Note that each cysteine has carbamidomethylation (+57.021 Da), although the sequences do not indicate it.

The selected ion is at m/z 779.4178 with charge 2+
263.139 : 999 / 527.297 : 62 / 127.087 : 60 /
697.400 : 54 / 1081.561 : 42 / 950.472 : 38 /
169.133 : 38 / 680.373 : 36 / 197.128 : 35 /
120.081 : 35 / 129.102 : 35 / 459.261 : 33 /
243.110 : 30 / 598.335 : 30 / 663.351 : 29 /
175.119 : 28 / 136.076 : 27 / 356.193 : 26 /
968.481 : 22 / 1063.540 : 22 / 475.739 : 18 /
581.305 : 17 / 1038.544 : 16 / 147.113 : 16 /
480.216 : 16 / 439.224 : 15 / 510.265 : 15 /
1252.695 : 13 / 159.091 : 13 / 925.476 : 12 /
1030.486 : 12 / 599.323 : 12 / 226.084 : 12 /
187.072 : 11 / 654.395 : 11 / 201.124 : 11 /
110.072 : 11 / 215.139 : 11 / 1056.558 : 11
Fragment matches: y2 +PF = 263.139, y4 +PV = 459.261, b2 +NQ = 243.110, b3 +L = 356.193, b4 +K[Carbamyl] = 527.297, b5 +A = 598.335, b6 +V = 697.400, b2-NH3 = 226.084, b4-NH3 = 510.265, b5-NH3 = 581.305, b6-NH3 = 680.373, b9-H2O = 968.481, b10-H2O = 1081.561, internal PV-CO = 169.133, internal PV = 197.128, internal SL = 201.124, F immonium = 120.081
Best hit: NQLK[Carbamyl]AVDSSLPVPF (prob. 0.90)
Modifications: carbamylation on K4; Calculated monoisotopic mass: 1556.8199 Da; Share of listed intensity explained: 77%; Bond coverage: 7 of 13; Source protein: Phosphomannomutase/phosphoglucomutase (algC, P26276); Location: 450-463; Taxon: Pseudomonas aeruginosa; Measured neutral mass: 1556.821 Da

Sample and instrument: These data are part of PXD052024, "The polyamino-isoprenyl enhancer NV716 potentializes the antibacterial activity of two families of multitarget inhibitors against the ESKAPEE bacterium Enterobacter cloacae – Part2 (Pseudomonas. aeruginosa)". Sample: Pseudomonas aeruginosa BWHPSA046. Sample details: strain: PAO1; material: total cell lysate; extract: streptavidin enrichment of desthiobiotin-clicked proteins. Enzyme: trypsin. Tandem mass spectra were obtained on Q Exactive Plus. These are deconvoluted peaks, so an ion of higher charge, the precursor included, can appear at its 1+ m/z.